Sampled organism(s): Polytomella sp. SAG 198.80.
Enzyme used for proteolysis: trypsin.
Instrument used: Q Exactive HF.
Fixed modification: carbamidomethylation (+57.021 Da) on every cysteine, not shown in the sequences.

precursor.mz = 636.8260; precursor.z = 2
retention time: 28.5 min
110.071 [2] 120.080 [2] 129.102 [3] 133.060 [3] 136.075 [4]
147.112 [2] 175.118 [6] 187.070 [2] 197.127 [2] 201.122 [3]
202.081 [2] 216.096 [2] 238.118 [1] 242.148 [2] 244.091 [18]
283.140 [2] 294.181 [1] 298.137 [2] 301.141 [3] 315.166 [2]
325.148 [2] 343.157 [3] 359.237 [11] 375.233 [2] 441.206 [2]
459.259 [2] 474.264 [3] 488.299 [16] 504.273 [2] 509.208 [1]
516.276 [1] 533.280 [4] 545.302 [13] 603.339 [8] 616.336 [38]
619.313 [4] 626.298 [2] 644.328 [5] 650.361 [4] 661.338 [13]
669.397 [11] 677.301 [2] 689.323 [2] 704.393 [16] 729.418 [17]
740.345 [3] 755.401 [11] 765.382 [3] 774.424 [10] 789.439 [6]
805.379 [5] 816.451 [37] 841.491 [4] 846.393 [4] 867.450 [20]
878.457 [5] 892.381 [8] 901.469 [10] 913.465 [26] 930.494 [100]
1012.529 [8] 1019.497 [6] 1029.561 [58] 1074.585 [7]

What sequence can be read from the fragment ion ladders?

In neutral form, the 2+ precursor at m/z 636.8260 has a mass of 1271.637 Da.

The y-ion series, read from the C-terminus, with a start of 19.018 (water plus a proton):
y1 175.118: +156.100 = R
y3 359.237: +184.119 = a gap (could be A + L/I, in either order)
y4 474.264: +115.027 = D
y5 545.302: +71.038 = A
y6 616.336: +71.034 = A
y7 729.418: +113.082 = L/I
y8 816.451: +87.033 = S
y9 930.494: +114.043 = N
y10 1029.561: +99.067 = V
From the end of the y ladder to the whole peptide (MH+): 243.08 = a gap (could be D + Q, or E + N, or G + W, in either order)

b ladder, read from the N-terminal end, beginning with a proton (1.007):
b2 244.091: +243.084 = a gap (could be D + Q, or E + N, or G + W, in either order)
b3 343.157: +99.066 = V

From these steps alone: [243.084 Da]VNSLAAD[184.119 Da]R. Each L may be isoleucine.

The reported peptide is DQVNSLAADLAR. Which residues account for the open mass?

243.084 = DQ (calculated 243.086)
184.119 = LA (calculated 184.121)
The whole peptide comes to 1271.647 Da, against 1271.637 measured.

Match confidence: 99%
What each peak is: 930.494 y9, 1029.561 y10, 616.336 y6, 816.451 y8, 913.465 y9-NH3, 244.091 b2, 729.418 y7, 545.302 y5, 359.237 y3, 1012.529 y10-NH3, 175.118 y1, 343.157 b3, 474.264 y4, 201.122 int SL, 216.096 a2, 325.148 b3-H2O, 202.081 int NS, 187.070 int AD, 315.166 a3